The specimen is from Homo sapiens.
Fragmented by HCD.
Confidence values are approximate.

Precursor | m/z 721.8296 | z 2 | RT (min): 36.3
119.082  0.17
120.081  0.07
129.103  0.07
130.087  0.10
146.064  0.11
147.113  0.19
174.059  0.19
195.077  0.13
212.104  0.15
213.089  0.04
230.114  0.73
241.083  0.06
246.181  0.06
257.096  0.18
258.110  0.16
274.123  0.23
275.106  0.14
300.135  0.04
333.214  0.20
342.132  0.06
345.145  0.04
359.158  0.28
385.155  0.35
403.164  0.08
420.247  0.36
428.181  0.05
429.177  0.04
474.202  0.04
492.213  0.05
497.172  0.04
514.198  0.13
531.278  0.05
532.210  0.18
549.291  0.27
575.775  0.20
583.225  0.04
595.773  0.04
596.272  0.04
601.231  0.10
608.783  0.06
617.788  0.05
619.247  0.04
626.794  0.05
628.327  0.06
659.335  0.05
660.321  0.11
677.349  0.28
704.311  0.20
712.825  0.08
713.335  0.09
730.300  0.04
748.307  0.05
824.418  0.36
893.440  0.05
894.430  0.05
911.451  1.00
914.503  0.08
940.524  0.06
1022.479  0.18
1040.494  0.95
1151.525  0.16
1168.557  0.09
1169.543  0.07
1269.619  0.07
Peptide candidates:
1. (+42.01)-MTQESFQESSVK | 0.99
Elemental formula: C60H95N15O24S | Monoisotopic mass: 1441.6395 Da | Precursor mass error: +3.6 ppm | Backbone bonds with an ion: 11 of 11 | Protein: SUN domain-containing protein 2 (SUN2, Q9UH99) | Residues: 398-409 | Measured neutral mass: 1441.645 Da
Labelled peaks: 120.081: Imm-F; 129.103: y1-H2O; 130.087: y1-NH3; 146.064: a1; 147.113: y1; 174.059: b1; 212.104: internal TQ-H2O; 230.114: internal TQ; 246.181: y2; 257.096: b2-H2O; 258.110: internal QE; 275.106: b2; 333.214: y3; 359.158: internal TQE; 385.155: b3-H2O; 403.164: b3; 420.247: y4; 492.213: internal QESF; 514.198: b4-H2O; 531.278: y5-H2O; 532.210: b4; 549.291: y5; 575.775: y10-H2O 2+; 601.231: b5-H2O; 619.247: b5; 626.794: y11-NH3 2+; 659.335: y6-H2O; 660.321: y6-NH3; 677.349: y6; 712.825: prec-H2O 2+; 748.307: b6-H2O; 824.418: y7; 893.440: y8-H2O; 894.430: y8-NH3; 911.451: y8; 1022.479: y9-H2O; 1040.494: y9; 1151.525: y10-NH3; 1168.557: y10